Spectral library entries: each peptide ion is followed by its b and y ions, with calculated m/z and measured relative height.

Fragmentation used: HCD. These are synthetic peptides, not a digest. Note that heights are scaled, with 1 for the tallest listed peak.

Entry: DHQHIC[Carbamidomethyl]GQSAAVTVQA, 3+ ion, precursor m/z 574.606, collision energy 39
218.114 / 0.36 <y2>
253.093 / 0.46 <b2>
381.152 / 0.16 <b3>
396.166 / 0.12 <b6^2>
424.677 / 0.13 <b7^2>
488.706 / 0.74 <b8^2>
518.211 / 0.35 <b4>
532.222 / 1.00 <b9^2>
567.741 / 0.56 <b10^2>
603.259 / 0.68 <b11^2>
631.295 / 0.36 <b5>
791.325 / 0.12 <b6>
976.405 / 0.18 <b8>
1134.474 / 0.14 <b10>

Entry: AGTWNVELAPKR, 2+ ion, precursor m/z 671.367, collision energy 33
129.066 / 0.04 <b2>
175.119 / 0.23 <y1>
230.114 / 0.09 <b3>
303.214 / 0.02 <y2>
400.267 / 0.41 <y3>
406.753 / 0.02 <y7^2>
416.193 / 0.02 <b4>
463.775 / 0.03 <y8^2>
471.304 / 0.40 <y4>
530.236 / 0.04 <b5>
556.814 / 0.11 <y9^2>
584.388 / 0.42 <y5>
607.338 / 0.04 <y10^2>
629.304 / 0.08 <b6>
635.849 / 0.03 <y11^2>
713.430 / 1.00 <y6>
758.347 / 0.02 <b7>
812.499 / 0.48 <y7>
871.431 / 0.02 <b8>
926.542 / 0.68 <y8>
942.468 / 0.01 <b9>
1112.621 / 0.13 <y9>
1213.669 / 0.01 <y10>

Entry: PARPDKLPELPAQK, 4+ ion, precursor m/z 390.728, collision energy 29
147.113 / 0.25 <y1>
169.097 / 0.08 <b2>
222.134 / 0.65 <y4^2>
260.157 / 0.05 <b7^3>
275.171 / 0.11 <y2>
292.508 / 0.10 <b8^3>
325.198 / 0.08 <b3>
333.190 / 0.05 <b6^2>
335.522 / 0.22 <b9^3>
346.208 / 0.17 <y3>
373.217 / 0.28 <b10^3>
389.732 / 0.09 <b7^2>
438.259 / 0.11 <b8^2>
443.261 / 1.00 <y4>
488.284 / 0.16 <y13^3>
502.780 / 0.45 <b9^2>
537.278 / 0.10 <b5>
556.345 / 0.07 <y5>
559.322 / 0.10 <b10^2>
665.373 / 0.06 <b6>
778.457 / 0.12 <b7>

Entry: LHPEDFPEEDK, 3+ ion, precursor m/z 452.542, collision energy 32
147.113 / 0.16 <y1>
239.126 / 0.01 <b4^2>
251.150 / 1.00 <b2>
262.140 / 0.31 <y2>
296.640 / 0.04 <b5^2>
309.142 / 0.79 <y5^2>
348.203 / 0.01 <b3>
382.677 / 0.02 <y6^2>
391.182 / 0.21 <y3>
520.225 / 0.41 <y4>
553.238 / 0.02 <y9^2>
592.273 / 0.60 <b5>
617.278 / 0.98 <y5>
739.341 / 0.21 <b6>
764.346 / 0.02 <y6>
879.373 / 0.02 <y7>
1008.416 / 0.01 <y8>

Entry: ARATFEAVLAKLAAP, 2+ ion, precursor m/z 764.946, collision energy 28
116.071 / 0.10 <y1>
187.108 / 0.06 <y2>
423.727 / 0.07 <b8^2>
480.269 / 0.07 <b9^2>
515.788 / 0.10 <b10^2>
579.835 / 0.06 <b11^2>
615.858 / 0.09 <y12^2>
636.377 / 0.49 <b12^2>
671.896 / 0.67 <b13^2>
707.414 / 1.00 <b14^2>
747.378 / 0.17 <b7>
846.447 / 0.54 <b8>
959.531 / 0.50 <b9>
1030.568 / 0.70 <b10>
1158.663 / 0.10 <b11>

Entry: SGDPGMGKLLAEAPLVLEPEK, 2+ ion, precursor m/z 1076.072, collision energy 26
147.113 / 0.01 <y1>
260.088 / 0.01 <b3>
373.208 / 0.20 <y3>
414.162 / 0.01 <b5>
502.251 / 0.04 <y4>
545.202 / 0.05 <b6>
602.224 / 0.03 <b7>
615.335 / 0.05 <y5>
662.832 / 0.01 <b14^2>
714.403 / 0.02 <y6>
719.374 / 0.01 <b15^2>
730.319 / 0.03 <b8>
768.908 / 0.02 <b16^2>
775.464 / 0.01 <y14^2>
803.974 / 0.02 <y15^2>
843.403 / 0.06 <b9>
869.495 / 0.01 <y16^2>
889.971 / 0.01 <b18^2>
924.540 / 0.07 <y8>
946.532 / 1.00 <y18^2>
956.487 / 0.06 <b10>
995.577 / 0.07 <y9>
1003.019 / 0.01 <b20^2>
1004.045 / 0.03 <y19^2>
1027.524 / 0.03 <b11>
1032.556 / 0.01 <y20^2>
1124.620 / 0.06 <y10>
1156.567 / 0.04 <b12>
1195.657 / 0.08 <y11>
1227.604 / 0.04 <b13>
1308.741 / 0.06 <y12>
1421.825 / 0.04 <y13>
1437.741 / 0.01 <b15>
1536.809 / 0.02 <b16>
1549.920 / 0.01 <y14>
1606.941 / 0.02 <y15>
1649.893 / 0.01 <b17>
1778.936 / 0.02 <b18>

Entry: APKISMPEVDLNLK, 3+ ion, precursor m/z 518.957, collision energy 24
147.113 / 0.02 <y1>
169.097 / 0.02 <b2>
260.197 / 0.02 <y2>
297.192 / 0.02 <b3>
301.679 / 0.01 <y5^2>
314.678 / 0.05 <b6^2>
351.213 / 0.07 <y6^2>
363.204 / 0.05 <b7^2>
374.240 / 0.03 <y3>
410.276 / 0.02 <b4>
427.726 / 0.13 <b8^2>
464.261 / 1.00 <y8^2>
477.260 / 0.04 <b9^2>
487.324 / 0.08 <y4>
497.308 / 0.08 <b5>
529.781 / 0.02 <y9^2>
534.773 / 0.02 <b10^2>
602.351 / 0.34 <y5>
628.349 / 0.54 <b6>
693.887 / 0.04 <y12^2>
701.419 / 0.43 <y6>
742.413 / 0.05 <y13^2>
830.462 / 0.16 <y7>
854.444 / 0.17 <b8>
927.515 / 0.23 <y8>